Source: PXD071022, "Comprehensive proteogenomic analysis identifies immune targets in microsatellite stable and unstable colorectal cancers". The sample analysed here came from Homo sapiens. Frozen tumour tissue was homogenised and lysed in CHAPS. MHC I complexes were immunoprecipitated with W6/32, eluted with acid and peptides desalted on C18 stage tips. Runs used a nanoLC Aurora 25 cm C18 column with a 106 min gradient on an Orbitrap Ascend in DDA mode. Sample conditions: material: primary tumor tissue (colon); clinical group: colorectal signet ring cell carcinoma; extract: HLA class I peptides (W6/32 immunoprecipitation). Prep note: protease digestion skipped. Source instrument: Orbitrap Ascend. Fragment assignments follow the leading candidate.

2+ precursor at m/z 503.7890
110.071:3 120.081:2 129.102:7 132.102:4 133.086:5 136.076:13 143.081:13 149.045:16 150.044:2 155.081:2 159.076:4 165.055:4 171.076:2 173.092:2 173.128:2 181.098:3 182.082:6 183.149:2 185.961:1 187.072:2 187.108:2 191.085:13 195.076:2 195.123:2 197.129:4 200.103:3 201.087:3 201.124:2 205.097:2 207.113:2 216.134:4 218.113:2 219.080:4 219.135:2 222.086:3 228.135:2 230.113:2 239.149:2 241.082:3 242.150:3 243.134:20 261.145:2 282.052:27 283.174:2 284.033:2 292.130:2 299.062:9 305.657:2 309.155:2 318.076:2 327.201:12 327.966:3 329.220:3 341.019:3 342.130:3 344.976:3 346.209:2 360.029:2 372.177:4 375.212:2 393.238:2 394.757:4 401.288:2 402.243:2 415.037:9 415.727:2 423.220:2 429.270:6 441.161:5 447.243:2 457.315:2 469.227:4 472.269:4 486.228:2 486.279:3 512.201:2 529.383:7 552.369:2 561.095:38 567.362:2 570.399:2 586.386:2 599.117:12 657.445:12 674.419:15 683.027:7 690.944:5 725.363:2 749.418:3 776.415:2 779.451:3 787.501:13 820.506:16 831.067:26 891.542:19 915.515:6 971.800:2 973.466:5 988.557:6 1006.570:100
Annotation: {"132.102": "y1+ +L", "401.288": "y3+ +RL", "529.383": "y4+ +K", "657.445": "y5+ +Q", "820.506": "y6+ +Y", "891.542": "y7+ +A", "187.072": "b2+ +DA", "402.243": "y6-NH3++", "159.076": "a2+", "1006.570": "parent+", "136.076": "imm(Y)"}
Call: DAYQKRLL
Certainty: fairly confident
Formula: C45H75N13O13 | Mass error: +2.7 ppm | Bonds covered: 6 of 7 | Protein match: Desmoplakin (DSP, P15924) | Position in protein: 136-143 | Protein's organism: Homo sapiens | Observed mass: 1005.563 Da